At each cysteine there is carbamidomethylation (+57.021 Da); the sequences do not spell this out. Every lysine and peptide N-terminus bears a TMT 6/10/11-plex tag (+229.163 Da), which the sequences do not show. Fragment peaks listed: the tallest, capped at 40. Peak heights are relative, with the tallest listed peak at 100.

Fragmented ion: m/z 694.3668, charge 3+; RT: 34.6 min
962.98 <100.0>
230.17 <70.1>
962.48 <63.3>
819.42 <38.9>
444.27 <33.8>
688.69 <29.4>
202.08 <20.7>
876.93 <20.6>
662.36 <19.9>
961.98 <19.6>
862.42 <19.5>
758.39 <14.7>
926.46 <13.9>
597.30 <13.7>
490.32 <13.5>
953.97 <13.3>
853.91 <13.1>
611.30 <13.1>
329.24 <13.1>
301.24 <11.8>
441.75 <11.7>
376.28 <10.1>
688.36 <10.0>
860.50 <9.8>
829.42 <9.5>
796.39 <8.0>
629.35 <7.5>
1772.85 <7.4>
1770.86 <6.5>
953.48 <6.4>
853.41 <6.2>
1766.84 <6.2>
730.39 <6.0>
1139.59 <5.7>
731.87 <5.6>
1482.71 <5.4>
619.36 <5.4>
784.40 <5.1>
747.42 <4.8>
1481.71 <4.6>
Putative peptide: VDANEAIQEIQENK + a sodium ion in place of a proton (+21.982 Da) (site open)
Est. probability: 90%
Measured neutral mass: 2080.079 Da
Assignments:
962.98 <100.0> unassigned
230.17 <70.1> intact tag
962.48 <63.3> unassigned
819.42 <38.9> y12 2+
444.27 <33.8> b2
688.69 <29.4> precursor-NH3 3+
202.08 <20.7> unassigned
876.93 <20.6> y13 2+
662.36 <19.9> y9 2+
961.98 <19.6> unassigned
862.42 <19.5> unassigned
758.39 <14.7> b5
926.46 <13.9> unassigned
597.30 <13.7> unassigned
490.32 <13.5> y2
953.97 <13.3> unassigned
853.91 <13.1> unassigned
611.30 <13.1> unassigned
329.24 <13.1> b1
301.24 <11.8> a1
441.75 <11.7> unassigned
376.28 <10.1> y1
688.36 <10.0> precursor-H2O 3+
860.50 <9.8> y5
829.42 <9.5> b6
796.39 <8.0> unassigned
629.35 <7.5> b4
1772.85 <7.4> unassigned
1770.86 <6.5> unassigned
953.48 <6.4> unassigned
853.41 <6.2> unassigned
1766.84 <6.2> unassigned
730.39 <6.0> y4-NH3
1139.59 <5.7> y7
731.87 <5.6> unassigned
1482.71 <5.4> unassigned
619.36 <5.4> y3
784.40 <5.1> unassigned
747.42 <4.8> y4
1481.71 <4.6> unassigned

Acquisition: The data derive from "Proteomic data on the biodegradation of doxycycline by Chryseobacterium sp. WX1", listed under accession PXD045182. Origin (species): Chryseobacterium sp. P567. Conditions of this sample: strain: WX1; material: cells; time: 24 h; medium: doxycycline degradation medium. The proteins underwent trypsin digestion. The mass spectrometer used was Orbitrap Exploris 480, with HCD as the fragmentation method.